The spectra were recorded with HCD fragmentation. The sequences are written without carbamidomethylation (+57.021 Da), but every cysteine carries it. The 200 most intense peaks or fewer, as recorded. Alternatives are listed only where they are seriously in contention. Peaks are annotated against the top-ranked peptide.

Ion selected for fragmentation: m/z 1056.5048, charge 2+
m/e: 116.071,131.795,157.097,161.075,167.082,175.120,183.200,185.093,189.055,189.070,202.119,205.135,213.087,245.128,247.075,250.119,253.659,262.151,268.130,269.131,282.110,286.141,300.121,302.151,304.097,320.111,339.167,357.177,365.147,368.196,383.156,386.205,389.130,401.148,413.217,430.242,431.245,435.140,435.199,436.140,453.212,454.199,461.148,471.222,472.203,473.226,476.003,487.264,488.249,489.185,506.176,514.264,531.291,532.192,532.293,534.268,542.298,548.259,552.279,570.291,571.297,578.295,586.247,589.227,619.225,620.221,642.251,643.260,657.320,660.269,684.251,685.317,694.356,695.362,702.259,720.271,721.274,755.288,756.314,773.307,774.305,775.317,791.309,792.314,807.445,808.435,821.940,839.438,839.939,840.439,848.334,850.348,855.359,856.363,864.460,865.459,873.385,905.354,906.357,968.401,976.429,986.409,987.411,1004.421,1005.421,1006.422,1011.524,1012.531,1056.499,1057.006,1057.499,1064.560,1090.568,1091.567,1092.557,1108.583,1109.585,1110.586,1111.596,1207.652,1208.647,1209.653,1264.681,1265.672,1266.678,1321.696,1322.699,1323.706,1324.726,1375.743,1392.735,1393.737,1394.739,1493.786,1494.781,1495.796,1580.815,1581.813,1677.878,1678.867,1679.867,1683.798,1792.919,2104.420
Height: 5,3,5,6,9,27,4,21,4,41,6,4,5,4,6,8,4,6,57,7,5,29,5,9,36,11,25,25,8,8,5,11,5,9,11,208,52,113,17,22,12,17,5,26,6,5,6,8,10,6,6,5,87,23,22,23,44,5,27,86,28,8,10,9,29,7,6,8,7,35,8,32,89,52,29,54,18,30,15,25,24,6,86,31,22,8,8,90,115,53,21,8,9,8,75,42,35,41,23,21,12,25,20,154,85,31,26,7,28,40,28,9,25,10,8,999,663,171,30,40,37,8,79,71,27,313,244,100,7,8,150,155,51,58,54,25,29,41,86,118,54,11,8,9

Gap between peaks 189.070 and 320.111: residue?
Subtraction gives 131.041, which matches the residue mass of methionine (M) (131.040).

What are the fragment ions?
175.120 y1, 262.151 y2, 430.242 y4, 531.291 y5, 694.356 y6, 807.445 y7, 864.460 y8, 1011.524 y9, 1108.583 y10, 1207.652 y11, 1264.681 y12, 1321.696 y13, 1392.735 y14, 1493.786 y15, 1580.815 y16, 1677.878 y17, 839.438 y17^2, 189.070 b2, 320.111 b3, 435.140 b4, 532.192 b5, 619.225 b6, 720.271 b7, 791.309 b8, 848.334 b9, 905.354 b10, 1004.421 b11, 245.128 y2-NH3, 413.217 y4-NH3, 514.264 y5-NH3, 1090.568 y10-H2O, 702.259 b7-H2O, 773.307 b8-H2O, 986.409 b11-H2O, 161.075 a2, 976.429 a11, 1056.499 precursor^2, 157.097 internal-GV, 167.082 internal-PS-H2O, 185.093 internal-PS, 213.087 internal-DP, 247.075 internal-MD, 268.130 internal-PST-H2O, 282.110 internal-DPS-H2O, 286.141 internal-PST, 300.121 internal-DPS, 302.151 internal-PFG, 304.097 internal-GMD, 357.177 internal-PSTA, 401.148 internal-GMDP, 471.222 internal-PSTAGG, 269.131 internal-PST-H2O M+1, 431.245 y4 M+1, 436.140 b4 M+1, 532.293 y5 M+1, 695.362 y6 M+1, 721.274 b7 M+1, 774.305 b8-H2O M+1, 792.314 b8 M+1, 839.939 y17^2 M+1, 840.439 y17^2 M+2, 865.459 y8 M+1, 906.357 b10 M+1, 987.411 b11-H2O M+1, 1005.421 b11 M+1, 1006.422 b11 M+2, 1012.531 y9 M+1, 1057.006 precursor^2 M+1, 1057.499 precursor^2 M+2, 1091.567 y10-H2O M+1, 1109.585 y10 M+1, 1110.586 y10 M+2, 1111.596 y10 M+3, 1208.647 y11 M+1, 1209.653 y11 M+2, 1322.699 y13 M+1, 1323.706 y13 M+2, 1393.737 y14 M+1, 1394.739 y14 M+2, 1494.781 y15 M+1, 1495.796 y15 M+2, 1581.813 y16 M+1, 1678.867 y17 M+1, 1679.867 y17 M+2

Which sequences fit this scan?
MGMDPSTAGGVPFGLYTPASR
Confidence in the match: 99%